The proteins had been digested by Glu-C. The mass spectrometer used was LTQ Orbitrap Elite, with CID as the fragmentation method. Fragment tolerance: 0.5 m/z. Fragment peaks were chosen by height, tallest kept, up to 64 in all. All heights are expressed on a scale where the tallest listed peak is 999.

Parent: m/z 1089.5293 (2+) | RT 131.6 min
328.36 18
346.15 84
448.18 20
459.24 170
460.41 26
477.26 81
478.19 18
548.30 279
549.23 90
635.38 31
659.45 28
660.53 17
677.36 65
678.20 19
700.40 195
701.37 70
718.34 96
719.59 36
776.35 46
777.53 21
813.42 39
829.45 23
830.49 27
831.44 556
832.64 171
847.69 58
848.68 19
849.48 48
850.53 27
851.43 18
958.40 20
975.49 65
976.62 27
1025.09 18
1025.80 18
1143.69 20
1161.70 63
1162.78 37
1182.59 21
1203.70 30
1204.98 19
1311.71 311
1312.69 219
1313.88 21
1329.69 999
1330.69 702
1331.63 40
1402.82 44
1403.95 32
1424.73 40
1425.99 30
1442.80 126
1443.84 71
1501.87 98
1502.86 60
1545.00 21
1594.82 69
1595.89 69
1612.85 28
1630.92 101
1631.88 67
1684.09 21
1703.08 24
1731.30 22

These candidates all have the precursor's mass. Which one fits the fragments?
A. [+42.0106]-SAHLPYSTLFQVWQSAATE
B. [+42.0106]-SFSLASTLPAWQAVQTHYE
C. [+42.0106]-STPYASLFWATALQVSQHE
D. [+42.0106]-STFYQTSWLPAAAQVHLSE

(B)

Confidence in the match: 99%
Ion assignments: 448.18 is y3, 677.36 is y5, 776.35 is y6, 975.49 is y8, 1161.70 is y9, 1329.69 is y11, 1442.80 is y12, 1630.92 is y14, 477.26 is b4, 548.30 is b5, 635.38 is b6, 849.48 is b8, 1203.70 is b11, 1402.82 is b13, 1501.87 is b14, 659.45 is y5-H2O, 829.45 is y7-H2O, 830.49 is y7-NH3, 958.40 is y8-NH3, 1143.69 is y9-H2O, 1311.71 is y11-H2O, 1424.73 is y12-H2O, 346.15 is b3-H2O, 459.24 is b4-H2O, 718.34 is b7-H2O, 831.44 is b8-H2O, 460.41 is b4-H2O iso1, 478.19 is b4 iso1, 678.20 is y5 iso1, 777.53 is y6 iso1, 832.64 is b8-H2O iso1, 850.53 is b8 iso1, 976.62 is y8 iso1, 1162.78 is y9 iso1, 1330.69 is y11 iso1, 1403.95 is b13 iso1, 1443.84 is y12 iso1, 1502.86 is b14 iso1, 1631.88 is y14 iso1